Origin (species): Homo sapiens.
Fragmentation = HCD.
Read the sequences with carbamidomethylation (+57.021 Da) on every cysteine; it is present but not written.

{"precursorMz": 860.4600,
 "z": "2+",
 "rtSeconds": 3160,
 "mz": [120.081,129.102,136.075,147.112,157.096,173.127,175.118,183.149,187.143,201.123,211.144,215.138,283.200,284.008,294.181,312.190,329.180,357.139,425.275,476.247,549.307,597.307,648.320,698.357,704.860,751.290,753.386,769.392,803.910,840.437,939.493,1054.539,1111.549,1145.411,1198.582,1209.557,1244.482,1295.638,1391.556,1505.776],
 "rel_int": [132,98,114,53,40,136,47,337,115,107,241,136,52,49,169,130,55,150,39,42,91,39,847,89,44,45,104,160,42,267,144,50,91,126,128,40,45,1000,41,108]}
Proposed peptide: ITPLPSGDVAATFQFR
Probability correct: 99%
Calculated monoisotopic mass: 1718.8992 Da | Error: +3.6 ppm | Matched intensity: 80% | From protein: GPI-anchor transamidase component PIGT (PIGT, Q969N2) | Protein positions: 36-51 | Taxon: Homo sapiens | Order not shown by the fragments: F13-F15
Ions assigned: 175.118: y1; 597.307: y4; 698.357: y5; 769.392: y6; 840.437: y7; 939.493: y8; 1054.539: y9; 1111.549: y10; 1198.582: y11; 1295.638: y12; 648.320: y12 2+; 704.860: y13 2+; 1505.776: y14; 753.386: y14 2+; 803.910: y15 2+; 215.138: b2; 312.190: b3; 425.275: b4; 294.181: b3-H2O; 187.143: a2; 183.149: internal PL-CO; 211.144: internal PL; 357.139: internal PSGD; 120.081: F immonium